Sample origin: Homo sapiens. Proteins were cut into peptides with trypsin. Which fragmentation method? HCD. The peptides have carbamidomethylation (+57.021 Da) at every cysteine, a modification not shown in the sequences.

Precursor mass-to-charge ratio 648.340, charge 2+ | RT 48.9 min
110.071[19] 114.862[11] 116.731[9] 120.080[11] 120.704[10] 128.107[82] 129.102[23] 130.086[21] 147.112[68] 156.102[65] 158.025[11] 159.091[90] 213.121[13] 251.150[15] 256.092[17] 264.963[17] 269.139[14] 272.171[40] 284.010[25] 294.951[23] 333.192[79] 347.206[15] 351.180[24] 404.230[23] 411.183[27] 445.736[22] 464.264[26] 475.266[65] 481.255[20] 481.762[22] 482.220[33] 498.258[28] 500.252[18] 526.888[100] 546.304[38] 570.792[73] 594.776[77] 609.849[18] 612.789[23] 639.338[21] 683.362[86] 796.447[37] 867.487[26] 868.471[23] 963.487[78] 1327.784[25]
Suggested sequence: [Acetyl]-LGDTALHAAAWK
Conf.: high
Calculated monoisotopic mass: 1294.6670 Da; Explained intensity: 62%; Bond coverage: 10 of 11; Taxon: Homo sapiens; Neutral mass: 1294.665 Da; Order not shown by the fragments: D3-T4
Fragment ions: 147.11 is y1, 333.19 is y2, 404.23 is y3, 475.27 is y4, 546.30 is y5, 683.36 is y6, 796.45 is y7, 867.49 is y8, 570.79 is y11 2+, 156.10 is b1, 213.12 is b2, 963.49 is b10, 129.10 is y1-H2O, 130.09 is y1-NH3, 411.18 is b4-H2O, 482.22 is b5-H2O, 128.11 is a1, 639.34 is precursor-H2O 2+, 251.15 is int. LH, 351.18 is int. HAAA, 110.07 is immonium H, 159.09 is immonium W